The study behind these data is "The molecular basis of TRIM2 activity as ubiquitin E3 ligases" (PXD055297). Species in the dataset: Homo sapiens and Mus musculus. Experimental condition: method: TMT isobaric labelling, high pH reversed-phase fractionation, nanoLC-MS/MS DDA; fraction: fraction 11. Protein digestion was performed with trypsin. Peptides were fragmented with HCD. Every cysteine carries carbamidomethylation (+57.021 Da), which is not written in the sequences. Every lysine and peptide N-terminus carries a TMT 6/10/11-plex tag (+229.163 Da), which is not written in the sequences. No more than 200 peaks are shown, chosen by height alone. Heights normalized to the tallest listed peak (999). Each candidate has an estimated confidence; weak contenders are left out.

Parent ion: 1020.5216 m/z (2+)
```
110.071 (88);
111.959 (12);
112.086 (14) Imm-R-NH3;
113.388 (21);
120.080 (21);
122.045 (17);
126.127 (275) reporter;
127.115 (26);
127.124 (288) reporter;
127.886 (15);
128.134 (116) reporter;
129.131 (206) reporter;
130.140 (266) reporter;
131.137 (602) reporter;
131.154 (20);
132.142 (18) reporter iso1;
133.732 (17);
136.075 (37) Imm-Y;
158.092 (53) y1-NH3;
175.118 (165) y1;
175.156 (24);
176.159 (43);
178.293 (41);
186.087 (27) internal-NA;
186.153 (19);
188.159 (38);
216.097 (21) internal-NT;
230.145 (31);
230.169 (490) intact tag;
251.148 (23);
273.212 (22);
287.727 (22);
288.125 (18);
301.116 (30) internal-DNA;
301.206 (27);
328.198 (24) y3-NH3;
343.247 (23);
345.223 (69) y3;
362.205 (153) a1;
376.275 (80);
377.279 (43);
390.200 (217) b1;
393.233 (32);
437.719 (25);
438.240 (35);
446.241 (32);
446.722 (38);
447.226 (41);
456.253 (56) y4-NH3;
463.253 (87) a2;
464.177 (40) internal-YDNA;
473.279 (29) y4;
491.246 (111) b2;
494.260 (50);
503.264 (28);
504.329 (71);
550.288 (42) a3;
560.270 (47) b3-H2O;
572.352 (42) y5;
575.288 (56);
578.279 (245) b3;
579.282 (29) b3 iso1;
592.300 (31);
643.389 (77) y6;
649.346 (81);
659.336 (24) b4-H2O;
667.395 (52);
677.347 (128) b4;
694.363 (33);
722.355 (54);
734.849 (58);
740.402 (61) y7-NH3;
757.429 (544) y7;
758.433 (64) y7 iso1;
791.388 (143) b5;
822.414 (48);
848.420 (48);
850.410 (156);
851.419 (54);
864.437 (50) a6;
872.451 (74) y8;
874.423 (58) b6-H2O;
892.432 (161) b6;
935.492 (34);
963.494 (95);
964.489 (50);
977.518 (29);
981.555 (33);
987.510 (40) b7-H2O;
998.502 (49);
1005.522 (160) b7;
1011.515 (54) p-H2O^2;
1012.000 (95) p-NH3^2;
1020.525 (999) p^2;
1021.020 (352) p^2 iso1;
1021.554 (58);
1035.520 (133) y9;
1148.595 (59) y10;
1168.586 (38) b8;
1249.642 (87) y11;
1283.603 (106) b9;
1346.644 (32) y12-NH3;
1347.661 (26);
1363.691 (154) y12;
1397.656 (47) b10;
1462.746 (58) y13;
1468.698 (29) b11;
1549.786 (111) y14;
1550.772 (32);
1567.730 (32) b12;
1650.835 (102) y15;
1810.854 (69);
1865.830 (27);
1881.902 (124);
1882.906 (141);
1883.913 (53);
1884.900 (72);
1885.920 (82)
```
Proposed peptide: CTSVNTIYDNAVQGLR (firm, 99%)
PTMs: only the fixed ones
Elemental formula: C83[13C]4H143N24[15N]O29S
Precursor error: -1.1 ppm
Intensity explained: 75%
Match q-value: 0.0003
Precursor neutral mass: 2039.029 Da
Termini: one end was not made by the enzyme
Stretches of unproven order: G14-L15